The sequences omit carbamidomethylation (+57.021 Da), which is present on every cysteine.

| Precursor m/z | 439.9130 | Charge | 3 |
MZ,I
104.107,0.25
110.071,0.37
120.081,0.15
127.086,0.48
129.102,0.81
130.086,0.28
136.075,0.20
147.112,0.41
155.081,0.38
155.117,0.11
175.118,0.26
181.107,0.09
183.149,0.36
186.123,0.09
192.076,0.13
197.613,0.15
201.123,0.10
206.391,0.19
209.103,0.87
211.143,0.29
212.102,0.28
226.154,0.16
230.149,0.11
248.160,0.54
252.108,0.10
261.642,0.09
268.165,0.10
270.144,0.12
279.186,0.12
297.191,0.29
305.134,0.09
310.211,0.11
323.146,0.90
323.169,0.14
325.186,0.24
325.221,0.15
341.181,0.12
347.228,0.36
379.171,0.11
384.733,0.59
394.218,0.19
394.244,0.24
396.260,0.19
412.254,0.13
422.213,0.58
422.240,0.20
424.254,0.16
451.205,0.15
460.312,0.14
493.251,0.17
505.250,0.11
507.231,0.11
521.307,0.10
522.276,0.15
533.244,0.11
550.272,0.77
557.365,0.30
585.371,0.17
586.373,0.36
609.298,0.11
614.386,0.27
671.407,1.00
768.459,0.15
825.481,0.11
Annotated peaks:
m/z 147.112: y1
m/z 248.160: y2
m/z 347.228: y3
m/z 460.312: y4
m/z 557.365: y5
m/z 279.186: y5²⁺
m/z 614.386: y6
m/z 671.407: y7
m/z 768.459: y8
m/z 384.733: y8²⁺
m/z 825.481: y9
m/z 209.103: b2
m/z 323.146: b3
m/z 422.213: b4
m/z 493.251: b5
m/z 550.272: b6
m/z 129.102: y1-H2O
m/z 130.086: y1-NH3
m/z 230.149: y2-H2O
m/z 305.134: b3-H2O
m/z 533.244: b6-NH3
m/z 181.107: a2
m/z 394.218: a4
m/z 522.276: a6
m/z 127.086: internal-GP-CO
m/z 155.081: internal-GP
m/z 183.149: internal-PI-CO
m/z 201.123: internal-VT
m/z 211.143: internal-PI
m/z 212.102: internal-GPG
m/z 252.108: internal-HN
m/z 268.165: internal-GPI
m/z 310.211: internal-PIV
m/z 325.186: internal-VAGP
m/z 422.240: internal-PGGPI
m/z 521.307: internal-PGGPIV
m/z 110.071: H immonium
Possible peptides:
#1 AHNVAGPGGPIVTK, confident
Formula: C58H96N18O17 | Monoisotopic mass: 1316.7201 Da | Mass error: -2.2 ppm | Backbone bonds with an ion: 12 of 13 | Protein: Myosin-binding protein C, cardiac-type (Mybpc3, O70468) | Protein positions: 942-955 | Taxon: Mus musculus | Neutral mass: 1316.717 Da | Stretches of unproven order: A1-H2

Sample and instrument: This one is from Mus musculus. Conditions of this sample: genotype: wild type; treatment: anti-MCCA antibody pull-down. Protein digestion was performed with trypsin. MS2 spectra: HCD, acquired on Q Exactive.